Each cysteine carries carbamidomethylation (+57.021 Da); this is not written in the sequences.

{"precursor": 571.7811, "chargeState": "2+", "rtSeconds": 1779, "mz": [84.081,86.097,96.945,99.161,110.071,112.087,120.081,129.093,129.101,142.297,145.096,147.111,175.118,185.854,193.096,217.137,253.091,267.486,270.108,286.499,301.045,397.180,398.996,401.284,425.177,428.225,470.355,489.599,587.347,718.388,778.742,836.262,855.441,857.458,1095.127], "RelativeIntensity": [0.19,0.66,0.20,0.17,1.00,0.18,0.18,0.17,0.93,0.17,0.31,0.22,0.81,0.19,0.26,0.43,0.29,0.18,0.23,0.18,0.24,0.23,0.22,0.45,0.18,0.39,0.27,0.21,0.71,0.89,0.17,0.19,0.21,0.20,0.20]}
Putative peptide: ATDHMADIIR
Chance of being right: 99%
Mods: none
Precursor mass error: -6.4 ppm
Bond coverage: 5 of 9
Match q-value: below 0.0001
Protein match: Cysteine--tRNA ligase (cysS, A0A0K2GIP6)
Position in protein: 114-123
Order taken from the database: A1-D3, A6-D7
What each peak is:
immonium L/I	86.097
immonium H	110.071
immonium R-17	112.087
a2	145.096
y1	175.118
internal DH	253.091
b3-18	270.108
a4	397.180
y3	401.284
b4	425.177
y7^2	428.225
y5	587.347
y6	718.388
y7	855.441

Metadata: Sample source (organism): Nitrospira moscoviensis. The sample was digested using trypsin. The measurements were made on Q Exactive.